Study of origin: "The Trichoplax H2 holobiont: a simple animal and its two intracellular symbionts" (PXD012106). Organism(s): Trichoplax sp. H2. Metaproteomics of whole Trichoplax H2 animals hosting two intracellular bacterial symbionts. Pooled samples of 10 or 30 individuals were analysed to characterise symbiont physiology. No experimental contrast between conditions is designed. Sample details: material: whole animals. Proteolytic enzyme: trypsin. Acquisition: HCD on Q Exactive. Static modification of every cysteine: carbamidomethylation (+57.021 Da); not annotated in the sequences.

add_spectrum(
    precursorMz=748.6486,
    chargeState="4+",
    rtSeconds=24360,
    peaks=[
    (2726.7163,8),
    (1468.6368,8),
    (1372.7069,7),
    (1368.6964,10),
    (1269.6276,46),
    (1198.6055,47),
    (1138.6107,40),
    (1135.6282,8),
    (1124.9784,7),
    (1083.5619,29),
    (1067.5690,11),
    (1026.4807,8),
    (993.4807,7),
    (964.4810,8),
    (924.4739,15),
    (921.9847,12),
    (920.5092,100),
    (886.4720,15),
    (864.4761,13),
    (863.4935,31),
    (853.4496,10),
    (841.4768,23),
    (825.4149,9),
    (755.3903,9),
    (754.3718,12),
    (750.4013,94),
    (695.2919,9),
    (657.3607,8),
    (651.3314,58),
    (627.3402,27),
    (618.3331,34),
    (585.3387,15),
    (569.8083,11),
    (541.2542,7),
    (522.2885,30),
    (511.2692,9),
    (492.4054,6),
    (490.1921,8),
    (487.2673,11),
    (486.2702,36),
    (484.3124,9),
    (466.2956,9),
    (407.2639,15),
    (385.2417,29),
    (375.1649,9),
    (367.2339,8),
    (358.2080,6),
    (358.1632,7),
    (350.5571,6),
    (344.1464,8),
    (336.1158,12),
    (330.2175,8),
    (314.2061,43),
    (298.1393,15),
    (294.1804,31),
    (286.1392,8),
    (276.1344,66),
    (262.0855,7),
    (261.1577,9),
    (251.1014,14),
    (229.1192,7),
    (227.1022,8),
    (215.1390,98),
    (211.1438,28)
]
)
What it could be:
1. TIVAVNKDPEAPIFQVADYGLVEDLFK [99%]
Modified residues: none | Molecular formula: C139H215N31O42 | Precursor error: +0.4 ppm | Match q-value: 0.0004 | Observed mass: 2990.565 Da | Residues whose order the peaks leave open: T1-I2, N6-D8, P9-E10, I13-Q15, F26-K27
Assignments:
* 211.1438 = int PI
* 215.1390 = b2
* 227.1022 = int PE
* 229.1192 = int VE
* 261.1577 = int IF
* 276.1344 = int FQ
* 286.1392 = int VAD
* 294.1804 = y2
* 298.1393 = int PEA
* 314.2061 = b3
* 336.1158 = int DYG
* 344.1464 = int VED
* 367.2339 = b4-H2O
* 385.2417 = b4
* 407.2639 = y3
* 466.2956 = b5-H2O
* 484.3124 = b5
* 486.2702 = int PIFQ
* 522.2885 = y4
* 569.8083 = b11++
* 585.3387 = int PIFQV
* 618.3331 = b12++
* 651.3314 = y5
* 750.4013 = y6
* 841.4768 = b8
* 853.4496 = b16-NH3++
* 863.4935 = y7
* 920.5092 = y8
* 1067.5690 = b10
* 1083.5619 = y9
* 1138.6107 = b11
* 1198.6055 = y10
* 1269.6276 = y11
* 1368.6964 = y12